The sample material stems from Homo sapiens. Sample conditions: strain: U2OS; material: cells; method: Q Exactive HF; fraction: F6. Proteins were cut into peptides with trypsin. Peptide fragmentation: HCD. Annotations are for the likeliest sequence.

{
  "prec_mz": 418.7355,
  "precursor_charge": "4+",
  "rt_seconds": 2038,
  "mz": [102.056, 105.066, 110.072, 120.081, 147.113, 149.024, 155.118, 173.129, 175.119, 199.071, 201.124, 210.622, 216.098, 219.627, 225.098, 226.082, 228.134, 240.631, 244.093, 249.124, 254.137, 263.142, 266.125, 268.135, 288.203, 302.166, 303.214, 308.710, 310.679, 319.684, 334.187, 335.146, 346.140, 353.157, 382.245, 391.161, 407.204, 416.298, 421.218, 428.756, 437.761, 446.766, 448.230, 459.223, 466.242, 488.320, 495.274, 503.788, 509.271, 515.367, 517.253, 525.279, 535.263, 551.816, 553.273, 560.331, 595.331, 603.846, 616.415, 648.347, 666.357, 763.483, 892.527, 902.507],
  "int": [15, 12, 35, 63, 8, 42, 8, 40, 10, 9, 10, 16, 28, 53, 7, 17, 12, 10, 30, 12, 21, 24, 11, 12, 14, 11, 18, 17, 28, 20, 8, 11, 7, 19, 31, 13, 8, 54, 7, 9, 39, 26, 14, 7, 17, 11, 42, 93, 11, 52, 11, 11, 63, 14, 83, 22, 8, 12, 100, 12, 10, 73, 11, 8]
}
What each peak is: y1 (147.11), y2 (303.21), y3 (416.30), y4 (515.37), y5 (616.42), y5 2+ (308.71), y6 (763.48), y6 2+ (382.25), y7 (892.53), y7 2+ (446.77), y8 2+ (503.79), y9 2+ (560.33), y10 2+ (603.85), b3 (266.13), b4 (353.16), b5 (466.24), b6 (553.27), b7 (666.36), b14 3+ (509.27), y7-H2O 2+ (437.76), y8-NH3 2+ (495.27), y9-NH3 2+ (551.82), y10-NH3 2+ (595.33), b4-H2O (335.15), b5-H2O (448.23), b6-H2O (535.26), b6-H2O 2+ (268.14), b7-H2O (648.35), a6 (525.28), SL-CO internal (173.13), SL internal (201.12), NE-CO internal (216.10), HS internal (225.10), NE-H2O internal (226.08), LN internal (228.13), NE internal (244.09), FT internal (249.12), NEF internal (391.16), imm E (102.06), imm H (110.07), imm F (120.08)
Candidate: GAHSLSLNEFTVIRK
Chance of being right: 0.99
Other candidates: none
PTMs: none
Precursor mass error: +1.5 ppm
Intensity explained: 77%
Bonds covered: 12 of 14
Protein: Zinc finger and BTB domain-containing protein 46 (ZBTB46, Q86UZ6)
Taxon: Homo sapiens
Measured neutral mass: 1670.913 Da
Stretches of unproven order: G1-H3